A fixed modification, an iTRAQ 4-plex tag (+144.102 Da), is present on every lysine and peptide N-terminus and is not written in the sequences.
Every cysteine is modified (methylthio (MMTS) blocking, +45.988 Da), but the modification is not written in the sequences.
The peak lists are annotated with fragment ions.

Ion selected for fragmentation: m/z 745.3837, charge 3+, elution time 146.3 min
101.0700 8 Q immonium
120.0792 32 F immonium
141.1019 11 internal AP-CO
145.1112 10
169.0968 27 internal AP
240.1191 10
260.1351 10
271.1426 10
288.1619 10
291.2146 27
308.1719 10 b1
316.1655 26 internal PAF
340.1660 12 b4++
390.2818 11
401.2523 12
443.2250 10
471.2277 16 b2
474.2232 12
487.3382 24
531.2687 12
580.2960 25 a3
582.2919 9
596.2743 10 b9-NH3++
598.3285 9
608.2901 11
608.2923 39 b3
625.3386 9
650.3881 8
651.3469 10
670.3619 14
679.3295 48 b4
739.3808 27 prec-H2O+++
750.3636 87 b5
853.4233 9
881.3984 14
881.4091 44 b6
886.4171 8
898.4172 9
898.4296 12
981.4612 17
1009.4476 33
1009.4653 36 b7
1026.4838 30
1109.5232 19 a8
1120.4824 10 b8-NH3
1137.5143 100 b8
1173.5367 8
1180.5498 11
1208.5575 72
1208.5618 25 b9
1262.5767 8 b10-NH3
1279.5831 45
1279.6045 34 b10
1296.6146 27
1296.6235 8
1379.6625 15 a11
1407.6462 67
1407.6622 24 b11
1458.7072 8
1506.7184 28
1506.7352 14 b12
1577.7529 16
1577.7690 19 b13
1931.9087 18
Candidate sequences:
* YYHAAMQQAAQVAPAFLLP [0.99]
Chemical formula: C102[13C]3H156N25[15N]O26S
Monoisotopic mass: 2233.1476 Da
Mass error: -8.2 ppm
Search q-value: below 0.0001
Protein: Polyamine aminopropyltransferase (speE, A0A2W1K744)
Species: Acidithiobacillus ferrooxidans
Measured neutral mass: 2233.129 Da
Residues whose order the peaks leave open: P14-P19

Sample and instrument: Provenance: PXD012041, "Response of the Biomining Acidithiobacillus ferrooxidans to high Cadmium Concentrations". The biological source of the sample is Acidithiobacillus ferrooxidans ATCC 53993. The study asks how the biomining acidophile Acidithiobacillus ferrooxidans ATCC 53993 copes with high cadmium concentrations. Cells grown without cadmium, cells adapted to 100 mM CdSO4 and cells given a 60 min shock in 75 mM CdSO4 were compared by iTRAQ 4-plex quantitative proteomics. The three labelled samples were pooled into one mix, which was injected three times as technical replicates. Conditions of this sample: strain: ATCC 53993; material: cells; itraq mix: control (114), adapted to 100 mM CdSO4 (115), 60 min shock in 75 mM CdSO4 (116). Cleavage enzyme: trypsin. Note that the instrument was TripleTOF 5600.